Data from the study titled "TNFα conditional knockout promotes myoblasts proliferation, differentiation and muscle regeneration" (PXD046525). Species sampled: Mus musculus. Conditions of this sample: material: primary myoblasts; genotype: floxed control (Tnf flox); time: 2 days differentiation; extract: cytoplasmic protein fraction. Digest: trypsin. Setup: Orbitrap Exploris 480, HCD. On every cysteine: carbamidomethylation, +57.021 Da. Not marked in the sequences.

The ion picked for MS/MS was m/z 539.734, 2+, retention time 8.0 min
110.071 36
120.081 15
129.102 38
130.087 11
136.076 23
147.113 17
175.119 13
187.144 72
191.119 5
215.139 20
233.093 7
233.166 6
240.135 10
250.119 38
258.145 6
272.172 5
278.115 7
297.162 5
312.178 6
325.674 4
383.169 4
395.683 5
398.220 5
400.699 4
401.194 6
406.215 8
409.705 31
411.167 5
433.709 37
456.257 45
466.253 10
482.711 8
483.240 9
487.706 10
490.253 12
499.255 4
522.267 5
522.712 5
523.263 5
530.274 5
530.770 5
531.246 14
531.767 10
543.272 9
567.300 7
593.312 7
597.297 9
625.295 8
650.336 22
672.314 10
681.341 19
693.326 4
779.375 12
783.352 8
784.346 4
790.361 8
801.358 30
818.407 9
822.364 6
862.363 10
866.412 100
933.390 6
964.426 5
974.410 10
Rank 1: NYEEHMQK
Probability correct: 0.99
Elemental formula: C45H67N13O16S; Matched intensity: 28%; Backbone bonds with an ion: 6 of 7; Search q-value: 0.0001; Source protein: Small ribosomal subunit protein uS15m (Mrps15, Q9DC71); Position in protein: 139-146; Measured neutral mass: 1077.453 Da; Order not shown by the fragments: M6-Q7
Peak annotations: 147.11 (y1), 406.22 (y3), 543.27 (y4), 672.31 (y5), 801.36 (y6), 964.43 (y7), 482.71 (y7++), 278.12 (b2), 129.10 (y1-H2O), 130.09 (y1-NH3), 258.15 (y2-NH3), 783.35 (y6-H2O), 250.12 (a2), 110.07 (imm H), 136.08 (imm Y)